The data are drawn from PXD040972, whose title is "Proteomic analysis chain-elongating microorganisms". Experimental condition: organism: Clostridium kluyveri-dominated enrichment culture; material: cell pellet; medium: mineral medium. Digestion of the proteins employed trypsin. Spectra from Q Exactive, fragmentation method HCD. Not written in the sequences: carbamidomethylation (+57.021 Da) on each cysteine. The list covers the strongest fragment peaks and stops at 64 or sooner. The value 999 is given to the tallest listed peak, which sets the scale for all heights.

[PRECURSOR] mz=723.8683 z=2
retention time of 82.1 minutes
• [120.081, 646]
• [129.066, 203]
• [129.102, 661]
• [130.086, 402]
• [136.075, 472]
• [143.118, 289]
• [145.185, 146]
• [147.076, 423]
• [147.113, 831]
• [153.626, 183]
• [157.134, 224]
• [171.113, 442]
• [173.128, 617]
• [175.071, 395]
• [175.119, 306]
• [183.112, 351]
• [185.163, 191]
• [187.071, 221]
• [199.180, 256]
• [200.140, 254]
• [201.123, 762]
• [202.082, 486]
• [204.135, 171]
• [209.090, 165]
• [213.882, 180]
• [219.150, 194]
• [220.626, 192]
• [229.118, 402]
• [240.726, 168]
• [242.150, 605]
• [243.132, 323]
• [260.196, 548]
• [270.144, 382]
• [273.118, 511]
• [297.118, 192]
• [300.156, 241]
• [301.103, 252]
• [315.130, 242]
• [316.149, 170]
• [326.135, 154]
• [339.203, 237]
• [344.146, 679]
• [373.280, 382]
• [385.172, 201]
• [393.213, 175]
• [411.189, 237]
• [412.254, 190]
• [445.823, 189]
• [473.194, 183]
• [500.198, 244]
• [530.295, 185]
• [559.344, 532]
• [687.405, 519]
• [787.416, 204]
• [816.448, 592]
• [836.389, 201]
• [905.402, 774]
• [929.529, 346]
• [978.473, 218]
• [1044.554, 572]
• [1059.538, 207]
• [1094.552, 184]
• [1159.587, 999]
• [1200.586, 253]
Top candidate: SSIDDLEQGEILK
Certainty: confident, 99%
Other contenders: none close
Monoisotopic mass: 1445.7250 Da; Precursor error: -2.0 ppm; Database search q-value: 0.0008; Neutral mass: 1445.722 Da; Order taken from the database: G9-E10
Peak identities: 129.102 = y1-H2O | 130.086 = y1-NH3 | 147.076 = a2 | 147.113 = y1 | 175.071 = b2 | 260.196 = y2 | 270.144 = b3-H2O | 297.118 = internal EQG-H2O | 300.156 = internal GEI | 315.130 = internal EQG | 316.149 = internal SID | 344.146 = internal IDD | 373.280 = y3 | 385.172 = b4-H2O | 500.198 = b5-H2O | 559.344 = y5 | 687.405 = y6 | 816.448 = y7 | 929.529 = y8 | 1044.554 = y9 | 1159.587 = y10